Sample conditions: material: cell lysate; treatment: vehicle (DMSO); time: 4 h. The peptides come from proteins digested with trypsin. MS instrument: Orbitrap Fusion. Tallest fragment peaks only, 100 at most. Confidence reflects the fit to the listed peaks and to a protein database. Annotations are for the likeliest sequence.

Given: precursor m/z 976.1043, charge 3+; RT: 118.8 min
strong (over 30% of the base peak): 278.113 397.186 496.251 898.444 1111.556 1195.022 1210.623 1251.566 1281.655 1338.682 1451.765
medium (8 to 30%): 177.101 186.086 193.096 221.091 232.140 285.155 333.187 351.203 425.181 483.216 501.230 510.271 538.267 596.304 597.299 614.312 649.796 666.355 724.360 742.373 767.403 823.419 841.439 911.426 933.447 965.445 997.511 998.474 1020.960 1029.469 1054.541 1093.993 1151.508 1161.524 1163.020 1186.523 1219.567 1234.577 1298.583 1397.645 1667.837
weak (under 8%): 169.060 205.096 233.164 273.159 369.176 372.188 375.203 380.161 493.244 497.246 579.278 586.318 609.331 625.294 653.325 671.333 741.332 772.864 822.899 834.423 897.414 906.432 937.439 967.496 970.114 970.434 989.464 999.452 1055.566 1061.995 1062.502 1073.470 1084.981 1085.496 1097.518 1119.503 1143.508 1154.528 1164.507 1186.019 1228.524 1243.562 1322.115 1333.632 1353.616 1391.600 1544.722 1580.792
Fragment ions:
| m/z | ion |
|---|---|
| 193.096 | a2 |
| 221.091 | b2 |
| 278.113 | b3 |
| 351.203 | y3 |
| 397.186 | a4 |
| 425.181 | b4 |
| 510.271 | a5 |
| 538.267 | b5 |
| 597.299 | a6 |
| 625.294 | b6 |
| 649.796 | y11²⁺ |
| 741.332 | y6 |
| 772.864 | y13²⁺ |
| 911.426 | y8 |
| 933.447 | y17-CH4SO²⁺ |
| 965.445 | y17²⁺ |
| 970.434 | precursor-NH3³⁺ |
| 1020.960 | y18-NH3²⁺ |
| 1029.469 | y18²⁺ |
| 1061.995 | y19-CH4SO²⁺ |
| 1062.502 | y19-CH4SO²⁺ 13C |
| 1084.981 | b20-NH3²⁺ |
| 1093.993 | y19²⁺ |
| 1119.503 | y20-CH4SO²⁺ |
| 1143.508 | y10-H2O |
| 1151.508 | y20²⁺ |
| 1161.524 | y10 |
| 1163.020 | y21-CH4SO²⁺ |
| 1186.019 | y21-H2O²⁺ |
| 1186.523 | y21-NH3²⁺ |
| 1195.022 | y21²⁺ |
| 1219.567 | y22-CH4SO²⁺ |
| 1234.577 | y11-CH4SO |
| 1251.566 | y22²⁺ |
| 1298.583 | y11 |
| 1353.616 | y24²⁺ |
| 1397.645 | y12 |
| 1544.722 | y13 |
Assignment: GYGFISDEQGNDVFVHYSGLNM[Oxidation]EGFK
Reliability: confident
Alternative assignments: -
Modifications: oxidation on M22; Theoretical neutral mass: 2925.2916 Da; Intensity explained: 40%; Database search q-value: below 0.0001; Taxon: Enterocloster citroniae; Observed mass: 2925.291 Da; Stretches of unproven order: G1-Y2, G10-V13, Y17-S18, G19-L20, N21-E23, G24-K26
Likely also present: GQVSELGAVNVMTGIYTGR (2+), giving b2 186.086, y2 232.140, b3 285.155, y3 333.187, b4 372.188, y4 496.251, b5 501.230, y5 609.331, b6 614.312, y6 666.355, b7 671.333, b8 742.373, y7 767.403, b9 841.439, y8 898.444, y9 997.511, y10 1111.556, y11 1210.623, y12 1281.655, y13 1338.682, y14 1451.765, y16 1667.837